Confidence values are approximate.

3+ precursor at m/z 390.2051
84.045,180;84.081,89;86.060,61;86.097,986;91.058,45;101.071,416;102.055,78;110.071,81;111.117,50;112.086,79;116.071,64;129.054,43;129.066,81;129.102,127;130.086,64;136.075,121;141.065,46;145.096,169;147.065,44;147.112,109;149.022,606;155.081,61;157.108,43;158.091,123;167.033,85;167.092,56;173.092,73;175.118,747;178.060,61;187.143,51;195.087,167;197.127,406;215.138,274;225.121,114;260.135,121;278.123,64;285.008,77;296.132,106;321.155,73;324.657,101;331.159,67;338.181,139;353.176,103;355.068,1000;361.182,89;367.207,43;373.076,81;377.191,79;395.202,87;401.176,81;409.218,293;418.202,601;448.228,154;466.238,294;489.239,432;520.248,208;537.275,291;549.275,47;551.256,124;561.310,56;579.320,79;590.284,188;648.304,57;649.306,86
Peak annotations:
84.045  E-H2O immonium
86.097  L/I immonium
101.071  int AG-CO
102.055  E immonium
110.071  H immonium
112.086  R-NH3 immonium
129.066  int AG
145.096  int TA-CO
155.081  int TA-H2O
157.108  y1-H2O
158.091  y1-NH3
167.092  a2
173.092  int TA
175.118  y1
187.143  int IT-CO
195.087  b2
197.127  int IT-H2O
215.138  int IT
278.123  b3-H2O
296.132  b3
338.181  int HTV
361.182  y3
367.207  a4
377.191  b4-H2O
395.202  b4
401.176  y4-NH3
409.218  int HTVA
418.202  y4
448.228  b5-H2O
466.238  b5
489.239  y5
561.310  b6-H2O
579.320  b6
590.284  y6
Peptide: GHTVAITAGGER
Est. probability: 0.99
Explained intensity: 62%; Residues whose order the peaks leave open: G1-H2, G10-E11

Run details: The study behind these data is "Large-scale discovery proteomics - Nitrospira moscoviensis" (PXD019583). The sample comes from Nitrospira moscoviensis. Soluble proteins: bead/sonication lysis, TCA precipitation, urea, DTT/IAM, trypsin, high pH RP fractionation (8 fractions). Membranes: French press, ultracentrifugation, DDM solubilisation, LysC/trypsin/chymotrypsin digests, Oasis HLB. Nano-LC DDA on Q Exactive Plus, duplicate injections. Conditions of this sample: run type: fraction series; strain: M-1; genome: NZ_CP011801.1; material: cells; medium: NOB mineral salts medium with nitrite; setting: membrane bioreactor, steady state; extract: soluble protein fraction, high pH reversed-phase fractionated; fraction: high pH fraction 2. Digestion protease: trypsin.